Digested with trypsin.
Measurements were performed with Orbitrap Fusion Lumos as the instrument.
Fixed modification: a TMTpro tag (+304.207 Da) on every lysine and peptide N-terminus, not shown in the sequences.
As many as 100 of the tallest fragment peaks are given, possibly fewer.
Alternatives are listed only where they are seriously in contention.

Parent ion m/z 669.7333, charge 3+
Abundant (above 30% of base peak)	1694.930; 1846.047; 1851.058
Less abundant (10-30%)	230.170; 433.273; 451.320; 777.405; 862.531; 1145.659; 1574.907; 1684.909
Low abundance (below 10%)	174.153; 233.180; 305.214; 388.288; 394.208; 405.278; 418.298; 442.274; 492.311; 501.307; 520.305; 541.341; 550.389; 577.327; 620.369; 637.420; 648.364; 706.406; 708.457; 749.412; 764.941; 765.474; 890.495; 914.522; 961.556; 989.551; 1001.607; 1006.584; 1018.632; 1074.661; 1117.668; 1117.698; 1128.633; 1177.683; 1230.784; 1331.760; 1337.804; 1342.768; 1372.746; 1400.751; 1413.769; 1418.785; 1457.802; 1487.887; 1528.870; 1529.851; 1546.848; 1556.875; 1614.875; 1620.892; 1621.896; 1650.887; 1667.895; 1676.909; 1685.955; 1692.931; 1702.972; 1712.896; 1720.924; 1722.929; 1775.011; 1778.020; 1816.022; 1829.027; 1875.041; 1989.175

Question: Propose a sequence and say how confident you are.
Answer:
  QSGAELVRPGASVK [99%]

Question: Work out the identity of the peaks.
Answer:
  862.53 y(6)
  777.41 b(5)
  433.27 b(1)
  1574.91 y(13)
  1145.66 b(8)
  451.32 y(1)
  890.50 b(6)
  1230.78 y(9)
  305.21 tag ion
  648.36 b(4)
  989.55 b(7)
  1001.61 y(7)-NH3
  637.42 y(3)
  1487.89 y(12)
  520.31 b(2)
  550.39 y(2)
  1556.88 b(13)
  405.28 a(1)
  1128.63 b(8)-NH3
  577.33 b(3)
  1018.63 y(7)
  501.31 y(7)-NH3++
  765.47 y(5)
  1457.80 b(12)
  1117.70 y(8)
  1117.67 a(8)
  708.46 y(4)
  620.37 a(4)
  749.41 a(5)
  492.31 a(2)
  1528.87 a(13)